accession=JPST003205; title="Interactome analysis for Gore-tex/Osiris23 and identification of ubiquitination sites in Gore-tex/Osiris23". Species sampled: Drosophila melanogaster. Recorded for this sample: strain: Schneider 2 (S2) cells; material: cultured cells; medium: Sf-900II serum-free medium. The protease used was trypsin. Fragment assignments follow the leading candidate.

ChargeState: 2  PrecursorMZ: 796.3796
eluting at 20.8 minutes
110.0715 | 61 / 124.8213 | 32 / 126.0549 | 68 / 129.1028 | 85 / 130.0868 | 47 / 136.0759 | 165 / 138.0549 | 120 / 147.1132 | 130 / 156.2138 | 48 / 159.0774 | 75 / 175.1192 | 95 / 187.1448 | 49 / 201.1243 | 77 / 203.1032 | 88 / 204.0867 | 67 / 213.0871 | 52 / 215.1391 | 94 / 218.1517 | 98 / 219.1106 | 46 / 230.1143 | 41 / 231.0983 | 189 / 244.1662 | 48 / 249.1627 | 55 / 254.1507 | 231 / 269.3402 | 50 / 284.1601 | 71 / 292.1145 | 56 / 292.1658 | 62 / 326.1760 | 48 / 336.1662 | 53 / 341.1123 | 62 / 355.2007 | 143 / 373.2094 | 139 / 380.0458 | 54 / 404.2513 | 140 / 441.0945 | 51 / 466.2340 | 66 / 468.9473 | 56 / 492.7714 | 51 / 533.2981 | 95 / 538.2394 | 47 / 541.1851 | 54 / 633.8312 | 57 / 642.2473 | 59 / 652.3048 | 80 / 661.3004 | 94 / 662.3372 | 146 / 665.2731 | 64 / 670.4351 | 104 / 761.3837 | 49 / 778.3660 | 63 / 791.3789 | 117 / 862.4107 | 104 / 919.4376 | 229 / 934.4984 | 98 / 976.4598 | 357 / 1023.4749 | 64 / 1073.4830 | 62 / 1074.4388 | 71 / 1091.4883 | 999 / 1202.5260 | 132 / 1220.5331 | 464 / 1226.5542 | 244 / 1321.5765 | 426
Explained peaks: 147.1132 is y1; 218.1517 is y2; 404.2513 is y4; 533.2981 is y5; 662.3372 is y6; 791.3789 is y7; 862.4107 is y8; 919.4376 is y9; 976.4598 is y10; 159.0774 is b2; 373.2094 is b4; 129.1028 is y1-18; 130.0868 is y1-17; 201.1243 is y2-17; 1073.4830 is y11-17; 1202.5260 is y12-17; 254.1507 is b3-18; 355.2007 is b4-18; 244.1662 is a3
Top hit: ASITENGGAEEESVAK
Probability correct: 99%
Molecular formula: C64H106N18O29
Monoisotopic mass: 1590.7373 Da
Mass error: +4.6 ppm
Matched intensity: 33%
Backbone bonds with an ion: 11 of 15
Protein match: Anon1A4 (Df31, O16043)
Species: Drosophila melanogaster
Precursor neutral mass: 1590.745 Da
Residues the ladder does not order: A1-S2, I3-T4, E5-N6, S13-V14